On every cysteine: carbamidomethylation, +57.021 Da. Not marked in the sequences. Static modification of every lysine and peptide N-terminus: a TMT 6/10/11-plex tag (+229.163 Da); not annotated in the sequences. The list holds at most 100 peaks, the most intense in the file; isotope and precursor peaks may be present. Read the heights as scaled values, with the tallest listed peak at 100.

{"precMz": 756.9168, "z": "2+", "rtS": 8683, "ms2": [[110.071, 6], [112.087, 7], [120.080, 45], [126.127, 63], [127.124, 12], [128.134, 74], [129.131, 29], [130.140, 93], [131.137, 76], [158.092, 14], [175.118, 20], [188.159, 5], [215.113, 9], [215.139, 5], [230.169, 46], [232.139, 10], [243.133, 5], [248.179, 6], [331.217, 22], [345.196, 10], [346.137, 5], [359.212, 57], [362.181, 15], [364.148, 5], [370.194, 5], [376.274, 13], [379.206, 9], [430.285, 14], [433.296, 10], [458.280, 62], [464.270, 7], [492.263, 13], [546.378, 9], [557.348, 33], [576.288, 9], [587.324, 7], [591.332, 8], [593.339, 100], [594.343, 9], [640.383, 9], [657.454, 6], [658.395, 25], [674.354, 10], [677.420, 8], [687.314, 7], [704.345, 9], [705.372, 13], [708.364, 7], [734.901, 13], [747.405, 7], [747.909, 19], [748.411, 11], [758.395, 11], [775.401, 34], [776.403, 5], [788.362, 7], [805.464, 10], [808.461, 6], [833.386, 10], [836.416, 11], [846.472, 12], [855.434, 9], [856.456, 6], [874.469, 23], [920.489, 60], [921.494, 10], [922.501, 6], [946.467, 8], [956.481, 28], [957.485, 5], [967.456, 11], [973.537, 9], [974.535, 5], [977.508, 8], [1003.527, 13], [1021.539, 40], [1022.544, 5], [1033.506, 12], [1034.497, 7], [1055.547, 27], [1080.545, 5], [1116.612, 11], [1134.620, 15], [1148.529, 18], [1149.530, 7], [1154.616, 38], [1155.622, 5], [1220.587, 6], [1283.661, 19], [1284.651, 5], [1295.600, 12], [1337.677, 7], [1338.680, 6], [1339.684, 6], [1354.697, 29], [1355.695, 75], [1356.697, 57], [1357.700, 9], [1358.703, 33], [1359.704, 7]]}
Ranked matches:
- EVVTFDTIFGR | very strong
Elemental formula: C67[13C]4H110N15[15N]O20
Theoretical neutral mass: 1511.8187 Da
Intensity explained: 64%
Backbone bonds with an ion: 10 of 10
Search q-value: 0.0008
Protein: Pantetheinase (VNN1, A0ABI7XC02)
Position in protein: 234-244
Taxon: Felis catus
Precursor neutral mass: 1511.819 Da
Explained peaks: 175.12 [y1] | 232.14 [y2] | 379.21 [y3] | 593.34 [y5] | 708.36 [y6] | 855.43 [y7] | 956.48 [y8] | 1055.55 [y9] | 1154.62 [y10] | 359.21 [b1] | 458.28 [b2] | 557.35 [b3] | 658.40 [b4] | 805.46 [b5] | 920.49 [b6] | 1021.54 [b7] | 1134.62 [b8] | 158.09 [y1-NH3] | 215.11 [y2-NH3] | 362.18 [y3-NH3] | 640.38 [b4-H2O] | 1003.53 [b7-H2O] | 1116.61 [b8-H2O] | 331.22 [a1] | 430.29 [a2] | 747.91 [parent-H2O^2+] | 215.14 [int TI] | 346.14 [int TFD-H2O] | 364.15 [int TFD] | 112.09 [imm. R-NH3] | 120.08 [imm. F] | 230.17 [tag ion] | 126.13 [reporter ion] | 127.12 [reporter ion] | 128.13 [reporter ion] | 129.13 [reporter ion] | 130.14 [reporter ion] | 131.14 [reporter ion] | 594.34 [y5 isotope] | 748.41 [parent-H2O^2+ isotope] | 921.49 [b6 isotope] | 922.50 [b6 2nd isotope] | 957.49 [y8 isotope] | 1022.54 [b7 isotope] | 1155.62 [y10 isotope]

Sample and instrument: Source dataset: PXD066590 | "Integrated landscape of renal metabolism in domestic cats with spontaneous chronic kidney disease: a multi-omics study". Sampled organism(s): Felis catus. Sample details: material: kidney cortex. Protein digestion was performed with trypsin. Analysis was carried out on Orbitrap Fusion Lumos.